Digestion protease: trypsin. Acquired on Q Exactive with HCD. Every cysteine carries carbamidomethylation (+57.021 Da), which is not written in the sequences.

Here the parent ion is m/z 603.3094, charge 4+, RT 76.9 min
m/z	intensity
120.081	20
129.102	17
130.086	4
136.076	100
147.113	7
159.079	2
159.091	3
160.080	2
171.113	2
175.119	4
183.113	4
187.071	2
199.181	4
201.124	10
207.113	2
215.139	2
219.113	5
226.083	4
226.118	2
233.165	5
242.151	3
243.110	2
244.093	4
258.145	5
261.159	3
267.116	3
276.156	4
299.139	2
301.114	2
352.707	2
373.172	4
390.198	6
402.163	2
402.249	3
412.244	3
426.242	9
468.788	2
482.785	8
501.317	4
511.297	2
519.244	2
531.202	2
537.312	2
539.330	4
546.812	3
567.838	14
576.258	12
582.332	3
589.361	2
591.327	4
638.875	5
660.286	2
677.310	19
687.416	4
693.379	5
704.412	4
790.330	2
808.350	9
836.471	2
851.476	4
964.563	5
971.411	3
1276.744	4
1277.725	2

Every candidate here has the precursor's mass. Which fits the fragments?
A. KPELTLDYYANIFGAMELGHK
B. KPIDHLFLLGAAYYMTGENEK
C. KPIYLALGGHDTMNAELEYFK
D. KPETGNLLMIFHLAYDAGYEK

Result: B, KPIDHLFLLGAAYYMTGENEK.

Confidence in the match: 0.99
Labelled peaks: 120.081 = immonium F, 129.102 = y1-H2O, 130.086 = y1-NH3, 136.076 = immonium Y, 147.113 = y1, 171.113 = internal LG, 187.071 = internal GE, 226.083 = internal EN-H2O, 233.165 = internal LF-CO, 242.151 = internal LGA, 244.093 = internal EN, 258.145 = y2-H2O, 261.159 = internal LF, 276.156 = y2, 301.114 = internal GEN, 352.707 = b6^2, 373.172 = y3-NH3, 390.198 = y3, 402.163 = internal TGEN, 426.242 = b7^2, 482.785 = b8^2, 519.244 = y4, 539.330 = b9^2, 567.838 = b10^2, 576.258 = y5, 591.327 = b5, 638.875 = b12^2, 660.286 = y6-NH3, 677.310 = y6, 704.412 = b6, 808.350 = y7, 851.476 = b7, 964.563 = b8, 971.411 = y8, 1276.744 = b12